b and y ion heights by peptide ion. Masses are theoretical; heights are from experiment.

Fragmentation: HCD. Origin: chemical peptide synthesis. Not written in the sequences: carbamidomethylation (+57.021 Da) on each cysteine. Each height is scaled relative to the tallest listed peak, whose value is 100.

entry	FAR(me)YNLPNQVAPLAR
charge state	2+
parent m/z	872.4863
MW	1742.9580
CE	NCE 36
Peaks
- pk 175.119 36 y1
- pk 219.113 5 b2
- pk 246.156 4 y2
- pk 456.293 22 y4
- pk 527.330 17 y5
- pk 559.791 18 b9^2+
- pk 666.336 5 b5
- pk 779.420 20 b6
- pk 965.553 100 y9
- pk 990.516 13 b8
- pk 1078.637 18 y10
- pk 1118.574 5 b9
- pk 1192.680 24 y11
- pk 1217.643 5 b10
- pk 1288.680 20 b11
- pk 1355.743 24 y12

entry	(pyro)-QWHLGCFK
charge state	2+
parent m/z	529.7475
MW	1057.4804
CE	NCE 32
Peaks
- pk 147.113 23 y1
- pk 294.181 23 y2
- pk 298.119 3 b2
- pk 303.145 1 b5^2+
- pk 381.192 76 y6^2+
- pk 435.178 100 b3
- pk 454.212 10 y3
- pk 474.231 2 y7^2+
- pk 511.233 98 y4
- pk 548.262 18 b4
- pk 605.283 11 b5
- pk 624.317 68 y5
- pk 761.376 12 y6
- pk 765.314 13 b6
- pk 912.382 3 b7

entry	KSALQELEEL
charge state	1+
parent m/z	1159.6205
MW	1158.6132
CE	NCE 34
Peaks
- pk 132.102 4 y1
- pk 216.134 7 b2
- pk 261.145 5 y2
- pk 287.171 15 b3
- pk 400.255 37 b4
- pk 503.271 4 y4
- pk 528.314 53 b5
- pk 657.357 95 b6
- pk 760.372 12 y6
- pk 770.441 100 b7
- pk 899.483 82 b8
- pk 1028.526 65 b9

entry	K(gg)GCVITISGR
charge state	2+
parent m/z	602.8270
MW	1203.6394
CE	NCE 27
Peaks
- pk 175.119 18 y1
- pk 232.140 8 y2
- pk 300.167 21 b2
- pk 319.172 41 y3
- pk 432.257 25 y4
- pk 460.197 25 b3
- pk 533.304 100 y5
- pk 559.266 38 b4
- pk 646.388 76 y6
- pk 672.350 45 b5
- pk 745.457 43 y7
- pk 773.397 18 b6
- pk 886.482 16 b7
- pk 905.487 69 y8
- pk 962.509 52 y9

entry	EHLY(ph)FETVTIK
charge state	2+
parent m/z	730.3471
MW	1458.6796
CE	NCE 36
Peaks
- pk 147.113 100 y1
- pk 260.197 59 y2
- pk 267.109 99 b2
- pk 361.245 53 y3
- pk 380.193 46 b3
- pk 561.361 11 y5
- pk 623.223 9 b4
- pk 665.826 7 y10^2+
- pk 770.291 9 b5
- pk 837.472 28 y7
- pk 899.333 10 b6
- pk 1000.381 8 b7
- pk 1080.501 10 y8
- pk 1193.585 13 y9

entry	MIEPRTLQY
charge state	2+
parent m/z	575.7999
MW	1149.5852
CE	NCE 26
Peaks
- pk 182.081 34 y1
- pk 245.132 100 b2
- pk 310.140 9 y2
- pk 374.174 32 b3
- pk 389.216 4 y6^2+
- pk 421.234 2 b7^2+
- pk 453.738 3 y7^2+
- pk 485.263 12 b8^2+
- pk 510.280 2 y8^2+
- pk 627.328 1 b5
- pk 680.373 2 y5
- pk 728.376 2 b6
- pk 777.425 81 y6
- pk 841.460 14 b7
- pk 906.468 72 y7
- pk 969.519 16 b8
- pk 1019.552 12 y8

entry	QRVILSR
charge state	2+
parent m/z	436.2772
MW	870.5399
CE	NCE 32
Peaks
- pk 175.119 100 y1
- pk 244.663 3 y4^2+
- pk 249.163 2 b4^2+
- pk 262.151 24 y2
- pk 285.167 22 b2
- pk 375.235 52 y3
- pk 384.235 8 b3
- pk 488.319 51 y4
- pk 497.319 31 b4
- pk 587.388 87 y5
- pk 610.404 43 b5
- pk 697.436 33 b6

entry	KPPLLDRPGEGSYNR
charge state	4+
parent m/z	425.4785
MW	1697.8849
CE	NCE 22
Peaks
- pk 175.119 8 y1
- pk 218.650 2 b4^2+
- pk 226.155 13 b2
- pk 226.616 16 y3^2+
- pk 270.132 12 y4^2+
- pk 289.162 53 y2
- pk 298.643 8 y5^2+
- pk 323.208 20 b3
- pk 410.756 9 b7^2+
- pk 416.563 2 b12^3+
- pk 421.874 5 y11^3+
- pk 436.292 77 b4
- pk 452.225 72 y3
- pk 487.793 13 b9^2+
- pk 491.920 9 y13^3+
- pk 524.271 4 y14^3+
- pk 539.257 16 y4
- pk 552.314 47 b10^2+
- pk 575.765 100 y10^2+
- pk 580.825 77 b11^2+
- pk 596.279 19 y5
- pk 624.341 43 b12^2+
- pk 632.307 61 y11^2+
- pk 688.849 4 y12^2+